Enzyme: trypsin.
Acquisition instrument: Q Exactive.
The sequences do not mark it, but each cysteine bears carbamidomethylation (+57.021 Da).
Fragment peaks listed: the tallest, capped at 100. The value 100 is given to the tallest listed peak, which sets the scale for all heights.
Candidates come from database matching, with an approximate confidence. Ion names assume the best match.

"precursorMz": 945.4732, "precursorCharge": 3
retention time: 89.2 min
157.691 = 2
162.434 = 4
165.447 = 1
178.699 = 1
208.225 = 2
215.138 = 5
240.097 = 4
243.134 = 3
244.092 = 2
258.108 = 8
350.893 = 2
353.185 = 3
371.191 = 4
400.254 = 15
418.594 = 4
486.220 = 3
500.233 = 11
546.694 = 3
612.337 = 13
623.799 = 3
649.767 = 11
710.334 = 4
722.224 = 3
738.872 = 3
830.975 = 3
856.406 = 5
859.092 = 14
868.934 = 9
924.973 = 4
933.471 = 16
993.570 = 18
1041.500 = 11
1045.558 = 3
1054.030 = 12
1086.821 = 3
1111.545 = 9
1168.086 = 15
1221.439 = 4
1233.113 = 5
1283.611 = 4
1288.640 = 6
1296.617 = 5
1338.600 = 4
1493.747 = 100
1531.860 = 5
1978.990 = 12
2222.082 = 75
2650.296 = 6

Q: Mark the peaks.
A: 400.254: y(4), 612.337: y(6) +PD, 1041.500: y(10), 1283.611: y(12) +NK, 1493.747: y(14) +PL, 868.934: y(17)++ +SGV, 933.471: y(18)++ +E, 1978.990: y(19) +L, 1054.030: y(20)++ +Q, 2222.082: y(21) +D, 1111.545: y(21)++, 1168.086: y(22)++ +I, 243.134: b(2) +LE, 371.191: b(3) +Q, 500.233: b(4) +E, 856.406: b(7) +IDQ, 738.872: y(14)-NH3++, 353.185: b(3)-H2O, 710.334: b(6)-H2O, 215.138: a(2), 240.097: internal EQ-H2O, 244.092: internal DQ, 258.108: internal EQ, 486.220: internal QEID

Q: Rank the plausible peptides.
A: {"LEQEIDQLESGVPLNKGENEPDGPVK": "99%"}

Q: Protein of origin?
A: Paralemmin-1 (LOC113045933, A0A6P6JS24, Carassius auratus), residues 84 to 109; it is shared, with other genes numbering 1.

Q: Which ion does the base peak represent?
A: The peak at m/z 1493.747 is y(14): the last 14 residues (PLNKGENEPDGPVK), charge 1+.